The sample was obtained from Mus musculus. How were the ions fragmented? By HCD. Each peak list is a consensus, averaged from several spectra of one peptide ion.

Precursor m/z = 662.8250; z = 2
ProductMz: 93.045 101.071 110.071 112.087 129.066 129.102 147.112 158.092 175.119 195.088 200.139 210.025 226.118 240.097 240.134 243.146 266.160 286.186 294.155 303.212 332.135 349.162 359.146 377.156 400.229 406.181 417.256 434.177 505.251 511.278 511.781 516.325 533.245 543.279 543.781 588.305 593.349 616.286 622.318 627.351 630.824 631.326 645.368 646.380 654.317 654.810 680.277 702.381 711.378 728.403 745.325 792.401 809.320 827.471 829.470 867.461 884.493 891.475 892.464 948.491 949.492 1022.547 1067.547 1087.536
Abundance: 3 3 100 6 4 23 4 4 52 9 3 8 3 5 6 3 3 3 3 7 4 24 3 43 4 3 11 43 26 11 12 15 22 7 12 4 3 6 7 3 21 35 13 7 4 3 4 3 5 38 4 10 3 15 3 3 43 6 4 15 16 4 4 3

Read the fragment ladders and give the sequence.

Given a precursor m/z of 662.8250 and a charge of 2+, the neutral mass equals 1323.635 Da.

Reading the y ions from the C-terminus, with water plus a proton (19.018) as the start:
y1 175.119: +156.101 = R
y2 303.212: +128.093 = K
y3 417.256: +114.044 = N
y4 516.325: +99.069 = V
y5 645.368: +129.043 = E
y6 792.401: +147.033 = M(+15.99)
y7 891.475: +99.074 = V
y8 948.491: +57.016 = G
Difference between MH+ and the last y ion: 376.15 = unidentified residues

With a proton (1.007) as the starting point, the b ladder from the N-terminus reads:
b ion 240.097: +239.090 = unidentified residues
b ion 377.156: +137.059 = H
b ion 434.177: +57.021 = G
b ion 533.245: +99.068 = V
b ion 680.277: +147.032 = M(+15.99)
b ion 809.320: +129.043 = E

The steps fix (239.090 Da)HGVM(ox)EVNKR, where a mass stands for residues that they leave open.

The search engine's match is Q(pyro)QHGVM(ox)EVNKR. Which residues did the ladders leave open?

239.090 Da is Q(pyro)Q, whose residues add up to 239.091.
Its calculated mass is 1323.635 Da, and the precursor gives 1323.635.

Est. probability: 0.99
Assignments: y1+ = 175.119; y2+ = 303.212; y3+ = 417.256; y4+ = 516.325; y5+ = 645.368; y6+ = 792.401; y7+ = 891.475; y8+ = 948.491; y9++ = 543.279; b2+ = 240.097; b3+ = 377.156; b4+ = 434.177; b5+ = 533.245; b6+ = 680.277; b7+ = 809.320; y1-NH3+ = 158.092; y2-NH3+ = 286.186; y3-NH3+ = 400.229; y5-H2O+ = 627.351; y6-CH4SO+ = 728.403; y7-CH4SO+ = 827.471; y8-CH4SO+ = 884.493; y9-H2O+ = 1067.547; y9-CH4SO++ = 511.278; b3-H2O+ = 359.146; b6-CH4SO+ = 616.286; b6-NH3++ = 332.135; b7-CH4SO+ = 745.325; a3+ = 349.162; a4+ = 406.181; a5+ = 505.251; prec-CH4SO++ = 630.824; int HG = 195.088; int NK = 243.146; int HGV = 294.155; imm(Q) = 101.071; imm(H) = 110.071; imm(R-NH3) = 112.087; y9-CH4SO++ isotope = 511.781; y5+ isotope = 646.380; y7+ isotope = 892.464; y8+ isotope = 949.492